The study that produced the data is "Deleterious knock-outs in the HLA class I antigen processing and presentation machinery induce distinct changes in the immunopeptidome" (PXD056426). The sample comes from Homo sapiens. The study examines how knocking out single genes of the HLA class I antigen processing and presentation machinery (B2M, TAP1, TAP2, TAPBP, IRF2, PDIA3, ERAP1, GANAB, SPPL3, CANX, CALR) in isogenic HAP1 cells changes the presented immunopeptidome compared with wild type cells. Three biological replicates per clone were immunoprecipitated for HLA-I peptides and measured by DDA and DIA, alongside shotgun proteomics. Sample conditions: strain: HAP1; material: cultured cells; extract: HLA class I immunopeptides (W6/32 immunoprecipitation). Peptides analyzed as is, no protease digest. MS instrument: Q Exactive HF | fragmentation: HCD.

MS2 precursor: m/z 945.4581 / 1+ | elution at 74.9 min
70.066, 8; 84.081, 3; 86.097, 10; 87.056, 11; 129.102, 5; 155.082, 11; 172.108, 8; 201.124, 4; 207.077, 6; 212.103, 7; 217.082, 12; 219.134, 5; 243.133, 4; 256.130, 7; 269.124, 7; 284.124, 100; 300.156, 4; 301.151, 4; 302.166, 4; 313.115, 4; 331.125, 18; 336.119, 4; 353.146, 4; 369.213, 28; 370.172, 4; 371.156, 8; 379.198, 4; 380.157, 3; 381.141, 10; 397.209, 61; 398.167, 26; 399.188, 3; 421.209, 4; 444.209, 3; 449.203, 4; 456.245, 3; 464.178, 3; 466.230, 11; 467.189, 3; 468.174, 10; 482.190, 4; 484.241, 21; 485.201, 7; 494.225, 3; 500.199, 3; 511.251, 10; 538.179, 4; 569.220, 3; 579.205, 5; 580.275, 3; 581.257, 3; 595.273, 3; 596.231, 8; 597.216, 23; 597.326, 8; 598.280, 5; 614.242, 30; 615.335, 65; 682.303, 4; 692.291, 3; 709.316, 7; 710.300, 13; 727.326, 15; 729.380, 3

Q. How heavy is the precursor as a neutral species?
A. The expression (m/z − 1.00728) × 1 evaluates to 944.451 Da.

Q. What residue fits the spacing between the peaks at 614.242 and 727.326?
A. The difference is 113.084, which corresponds to leucine or isoleucine (L/I), residue mass 113.084.

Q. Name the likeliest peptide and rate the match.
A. SENPGEISL 0.99

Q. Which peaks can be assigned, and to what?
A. 219.134: y2; 615.335: y6; 729.380: y7; 217.082: b2; 331.125: b3; 485.201: b5; 614.242: b6; 727.326: b7; 201.124: y2-H2O; 597.326: y6-H2O; 467.189: b5-H2O; 468.174: b5-NH3; 596.231: b6-H2O; 597.216: b6-NH3; 709.316: b7-H2O; 710.300: b7-NH3; 269.124: int NPG; 284.124: int PGE; 300.156: int GEI; 397.209: int PGEI; 398.167: int ENPG; 484.241: int PGEIS; 70.066: imm(P); 86.097: imm(L/I); 87.056: imm(N)

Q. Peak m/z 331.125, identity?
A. Assignment for m/z 331.125: b3, i.e. the first 3 residues (SEN), charge 1+.